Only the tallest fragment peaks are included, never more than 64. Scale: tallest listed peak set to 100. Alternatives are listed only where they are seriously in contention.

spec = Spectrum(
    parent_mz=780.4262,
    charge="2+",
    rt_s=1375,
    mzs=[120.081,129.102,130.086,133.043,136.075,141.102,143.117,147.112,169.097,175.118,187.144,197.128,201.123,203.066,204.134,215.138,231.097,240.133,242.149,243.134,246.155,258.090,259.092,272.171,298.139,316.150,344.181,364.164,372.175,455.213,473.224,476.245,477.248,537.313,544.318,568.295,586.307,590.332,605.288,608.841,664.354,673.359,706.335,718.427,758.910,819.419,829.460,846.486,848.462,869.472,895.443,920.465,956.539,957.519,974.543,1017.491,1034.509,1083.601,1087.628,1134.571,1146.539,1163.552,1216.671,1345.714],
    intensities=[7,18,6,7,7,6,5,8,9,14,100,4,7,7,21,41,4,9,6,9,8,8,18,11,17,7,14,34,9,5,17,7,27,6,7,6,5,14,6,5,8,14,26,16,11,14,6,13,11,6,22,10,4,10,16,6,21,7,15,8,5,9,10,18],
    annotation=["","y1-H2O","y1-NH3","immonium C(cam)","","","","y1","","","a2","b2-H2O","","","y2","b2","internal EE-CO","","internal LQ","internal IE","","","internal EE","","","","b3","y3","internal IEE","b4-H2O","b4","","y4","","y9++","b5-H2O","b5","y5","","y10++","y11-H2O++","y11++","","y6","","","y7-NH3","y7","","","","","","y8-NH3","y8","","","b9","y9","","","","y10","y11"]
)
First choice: TIEELQQKILC[+57.0215]GK (near certain)
Calculated monoisotopic mass: 1558.8389 Da | Precursor error: -0.7 ppm | Backbone bonds with an ion: 11 of 12 | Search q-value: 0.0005

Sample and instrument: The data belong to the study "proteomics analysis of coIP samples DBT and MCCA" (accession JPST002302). Sampled organism(s): Mus musculus. Experimental condition: treatment: anti-MCCA antibody pull-down. Digestion protease: trypsin. Instrument used: Q Exactive. Fragmentation used: HCD.